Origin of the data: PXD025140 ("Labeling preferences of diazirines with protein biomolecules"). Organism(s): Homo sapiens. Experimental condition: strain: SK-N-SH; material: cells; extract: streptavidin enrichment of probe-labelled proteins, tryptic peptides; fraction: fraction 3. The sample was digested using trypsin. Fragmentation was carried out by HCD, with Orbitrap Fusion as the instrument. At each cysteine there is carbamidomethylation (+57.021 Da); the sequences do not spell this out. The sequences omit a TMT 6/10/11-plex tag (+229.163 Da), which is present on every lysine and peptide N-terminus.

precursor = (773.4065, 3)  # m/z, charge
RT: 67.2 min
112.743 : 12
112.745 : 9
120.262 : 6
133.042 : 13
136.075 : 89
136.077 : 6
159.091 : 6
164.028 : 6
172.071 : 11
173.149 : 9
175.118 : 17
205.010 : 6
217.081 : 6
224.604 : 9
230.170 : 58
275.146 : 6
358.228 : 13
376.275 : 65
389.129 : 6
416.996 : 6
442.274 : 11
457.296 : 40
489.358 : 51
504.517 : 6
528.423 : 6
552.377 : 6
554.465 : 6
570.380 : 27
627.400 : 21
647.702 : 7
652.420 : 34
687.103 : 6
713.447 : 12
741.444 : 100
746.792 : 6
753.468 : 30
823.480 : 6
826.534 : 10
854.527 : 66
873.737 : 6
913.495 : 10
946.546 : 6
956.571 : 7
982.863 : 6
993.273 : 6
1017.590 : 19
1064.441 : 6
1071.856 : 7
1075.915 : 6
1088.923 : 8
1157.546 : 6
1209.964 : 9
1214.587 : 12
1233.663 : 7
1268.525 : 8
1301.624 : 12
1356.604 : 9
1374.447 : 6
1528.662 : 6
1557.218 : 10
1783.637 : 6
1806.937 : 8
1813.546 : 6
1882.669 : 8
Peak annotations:
376.275: y1 +K
489.358: y2 +L
652.420: y3 +Y
753.468: y4 +T
913.495: y5 +C
1214.587: y8 +EGD
1301.624: y9 +S
358.228: b1 +Q
457.296: b2 +V
570.380: b3 +L
627.400: b4 +G
741.444: b5 +N
854.527: b6 +L
1017.590: b7 +Y
1233.663: b9 +SE
713.447: a5
826.534: a6
172.071: int GN
217.081: int SE
389.129: int SEGD
133.042: imm C(cam)
136.075: imm Y
230.170: cleaved tag
Candidates:
#1 QVLGNLYSEGDCTYLK: 0.99
Mods: only the fixed ones
Chemical formula: C97[13C]8H166N22[15N]2O32S
Calculated mass: 2317.2030 Da
Mass error: -2.3 ppm
Bonds covered: 14 of 15
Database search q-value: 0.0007
Protein match: Methylcrotonoyl-CoA carboxylase subunit alpha, mitochondrial (MCCC1, Q96RQ3)
Residues: 584-599
Taxon: Homo sapiens
Precursor neutral mass: 2317.198 Da